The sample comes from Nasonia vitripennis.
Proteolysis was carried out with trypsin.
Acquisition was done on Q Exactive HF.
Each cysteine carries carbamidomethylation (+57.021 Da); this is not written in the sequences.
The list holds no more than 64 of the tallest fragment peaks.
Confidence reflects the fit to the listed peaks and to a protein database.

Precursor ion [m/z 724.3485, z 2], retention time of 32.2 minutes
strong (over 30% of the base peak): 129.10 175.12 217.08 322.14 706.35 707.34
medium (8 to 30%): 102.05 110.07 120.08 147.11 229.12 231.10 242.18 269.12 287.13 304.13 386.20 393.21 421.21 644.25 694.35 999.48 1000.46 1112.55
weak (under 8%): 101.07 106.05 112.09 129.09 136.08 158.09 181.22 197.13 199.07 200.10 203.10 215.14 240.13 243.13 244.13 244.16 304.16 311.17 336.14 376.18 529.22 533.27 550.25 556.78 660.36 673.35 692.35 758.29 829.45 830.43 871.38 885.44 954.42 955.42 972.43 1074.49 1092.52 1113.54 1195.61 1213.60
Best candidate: KIPSTDQDNLTES
How sure: 90%
Other candidates: n/a
Mods: none
Mass error: -0.9 ppm
From protein: Dynein light intermediate chain (100122511, A0A7M7G874)
Location: 474-486
Protein's organism: Nasonia vitripennis
Order not fixed by the main ion series: K1-I2, P3-D8
Fragment annotation: 101.07: imm Q | 102.05: imm E | 106.05: y1 | 217.08: y2-H2O | 242.18: b2 | 336.14: y3 | 556.78: b10++ | 885.44: b8 | 999.48: b9 | 1112.55: b10 | 1195.61: b11-H2O | 1213.60: b11